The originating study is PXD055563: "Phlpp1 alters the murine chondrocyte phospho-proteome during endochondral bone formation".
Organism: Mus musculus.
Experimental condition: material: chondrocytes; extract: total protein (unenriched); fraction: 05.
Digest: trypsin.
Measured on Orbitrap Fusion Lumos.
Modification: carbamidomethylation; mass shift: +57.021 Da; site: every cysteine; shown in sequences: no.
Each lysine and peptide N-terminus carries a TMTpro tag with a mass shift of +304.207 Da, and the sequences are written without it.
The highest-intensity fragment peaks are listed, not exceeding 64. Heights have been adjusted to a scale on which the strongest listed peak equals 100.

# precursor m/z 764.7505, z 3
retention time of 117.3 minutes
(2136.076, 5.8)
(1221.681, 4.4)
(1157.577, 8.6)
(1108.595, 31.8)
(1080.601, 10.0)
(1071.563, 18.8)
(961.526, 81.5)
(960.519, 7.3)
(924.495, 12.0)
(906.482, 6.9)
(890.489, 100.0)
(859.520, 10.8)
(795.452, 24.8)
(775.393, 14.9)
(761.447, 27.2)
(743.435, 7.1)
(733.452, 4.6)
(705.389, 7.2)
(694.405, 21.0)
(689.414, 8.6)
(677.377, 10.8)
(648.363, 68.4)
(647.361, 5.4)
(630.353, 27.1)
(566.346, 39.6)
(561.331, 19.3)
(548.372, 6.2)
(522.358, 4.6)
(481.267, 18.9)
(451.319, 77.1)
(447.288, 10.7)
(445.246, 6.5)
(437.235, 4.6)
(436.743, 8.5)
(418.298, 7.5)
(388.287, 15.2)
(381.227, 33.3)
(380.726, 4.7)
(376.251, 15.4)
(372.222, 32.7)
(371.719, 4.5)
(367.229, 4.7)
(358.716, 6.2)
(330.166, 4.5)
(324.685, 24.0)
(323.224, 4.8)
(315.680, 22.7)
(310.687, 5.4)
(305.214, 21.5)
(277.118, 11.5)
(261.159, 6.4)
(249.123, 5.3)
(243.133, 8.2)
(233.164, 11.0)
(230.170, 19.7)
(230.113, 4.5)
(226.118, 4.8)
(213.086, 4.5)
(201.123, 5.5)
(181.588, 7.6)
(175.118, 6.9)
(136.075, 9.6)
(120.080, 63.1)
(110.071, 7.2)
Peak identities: 890.49 b(6); 961.53 b(7); 451.32 y(1); 648.36 b(4); 120.08 Imm-F; 566.35 y(2); 1108.60 b(8); 761.45 b(5); 630.35 b(4)-H2O; 795.45 y(4); 305.21 whole tag; 694.41 y(3); 561.33 b(3); 1071.56 y(6); 376.25 b(1); 924.50 y(5); 277.12 FE internal; 233.16 FI-CO internal; 677.38 y(3)-NH3; 447.29 b(2); 1080.60 a(8); 243.13 LE internal; 743.44 b(5)-H2O; 906.48 y(5)-H2O; 261.16 FI internal; 201.12 SL internal; 249.12 FE-CO internal; 733.45 a(5); 330.17 SLE internal; 230.11 TQ internal; 1221.68 b(9)
Candidate peptides:
  AANSLEAFIFETQDK (secure)
Calculated monoisotopic mass: 2291.2295 Da
Bond coverage: 14 of 14
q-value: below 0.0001
Neutral mass: 2291.230 Da
Residues the ladder does not order: none